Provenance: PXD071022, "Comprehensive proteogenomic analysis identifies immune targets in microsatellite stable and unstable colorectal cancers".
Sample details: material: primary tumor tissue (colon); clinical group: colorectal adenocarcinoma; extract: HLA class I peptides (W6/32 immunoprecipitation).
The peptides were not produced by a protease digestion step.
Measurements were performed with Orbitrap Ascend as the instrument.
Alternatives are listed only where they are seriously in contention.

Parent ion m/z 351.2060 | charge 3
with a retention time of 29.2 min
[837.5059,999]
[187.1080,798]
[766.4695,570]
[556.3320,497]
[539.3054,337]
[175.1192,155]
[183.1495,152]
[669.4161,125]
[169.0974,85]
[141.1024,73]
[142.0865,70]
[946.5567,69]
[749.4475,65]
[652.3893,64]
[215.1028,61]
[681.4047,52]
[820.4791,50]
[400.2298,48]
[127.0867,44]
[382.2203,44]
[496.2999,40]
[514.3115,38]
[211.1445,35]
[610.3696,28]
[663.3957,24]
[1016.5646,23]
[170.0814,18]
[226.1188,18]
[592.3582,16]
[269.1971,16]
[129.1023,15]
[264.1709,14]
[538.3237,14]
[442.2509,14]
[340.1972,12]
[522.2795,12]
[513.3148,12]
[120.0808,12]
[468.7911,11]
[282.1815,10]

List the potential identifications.
DVAPLPQRR [99%]

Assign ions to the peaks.
mz,ion
141.1024,int. AP-CO
169.0974,int. AP
175.1192,y1
183.1495,int. PL-CO
187.1080,a2
211.1445,int. PL
215.1028,b2
226.1188,int. PQ
282.1815,int. APL
382.2203,int. PQR
442.2509,y3-NH3
468.7911,y8^2+
538.3237,y4-H2O
539.3054,y4-NH3
556.3320,y4
592.3582,int. PLPQR
652.3893,y5-NH3
669.4161,y5
749.4475,y6-NH3
766.4695,y6
820.4791,y7-NH3
837.5059,y7

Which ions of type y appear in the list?
y1, y4, y5, y6, y7 and y8.

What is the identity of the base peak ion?
m/z 837.5059 is assigned as y7, that is, the last 7 residues (APLPQRR), charge 1+.

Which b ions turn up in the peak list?
b2.

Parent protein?
Envoplakin (EVPL, Q92817), residues 401 to 409.